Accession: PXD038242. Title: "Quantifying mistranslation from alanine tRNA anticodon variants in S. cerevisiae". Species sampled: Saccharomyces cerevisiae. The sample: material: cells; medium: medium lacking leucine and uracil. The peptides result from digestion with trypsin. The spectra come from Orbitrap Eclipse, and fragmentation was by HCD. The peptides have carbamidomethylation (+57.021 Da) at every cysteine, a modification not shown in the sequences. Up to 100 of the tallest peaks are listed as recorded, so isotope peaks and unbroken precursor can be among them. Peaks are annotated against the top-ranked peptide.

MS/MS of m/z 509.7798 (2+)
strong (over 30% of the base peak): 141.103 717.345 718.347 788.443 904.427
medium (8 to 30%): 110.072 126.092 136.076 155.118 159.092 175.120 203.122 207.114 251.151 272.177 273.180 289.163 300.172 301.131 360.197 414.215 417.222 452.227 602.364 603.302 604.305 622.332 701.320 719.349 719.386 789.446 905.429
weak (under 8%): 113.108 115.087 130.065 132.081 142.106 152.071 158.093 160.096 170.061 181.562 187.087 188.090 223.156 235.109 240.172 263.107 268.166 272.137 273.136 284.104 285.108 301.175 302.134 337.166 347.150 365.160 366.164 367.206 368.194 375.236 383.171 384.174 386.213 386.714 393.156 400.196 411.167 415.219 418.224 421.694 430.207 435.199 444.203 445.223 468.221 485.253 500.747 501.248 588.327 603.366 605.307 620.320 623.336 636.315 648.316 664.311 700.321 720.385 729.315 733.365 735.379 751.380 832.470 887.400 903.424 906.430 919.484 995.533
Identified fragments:
788.443: y6
159.092: imm(W)
602.364: y5
126.092: imm(K(ac)-NH3)
175.120: y1
203.122: a2
789.446: y6 iso1
414.215: b7-NH3^2+
386.213: y6-NH3^2+
160.096: imm(W) iso1
919.484: y7
603.366: y5 iso1
386.714: y6-NH3^2+ iso1
158.093: y1-NH3
375.236: y3
Assignment: VMWGK[+42.0106]VTR 99%
Chemical formula: C46H75N13O11S | Error: +2.0 ppm | Matched intensity: 19% | Backbone bonds with an ion: 5 of 7 | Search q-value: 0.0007
Apparently also in the isolation window: IWNWQNR/2 at m/z 508.76, with y2 289.163, b2 300.172, y3 417.222, y4 603.302, y5 717.345, y6 903.424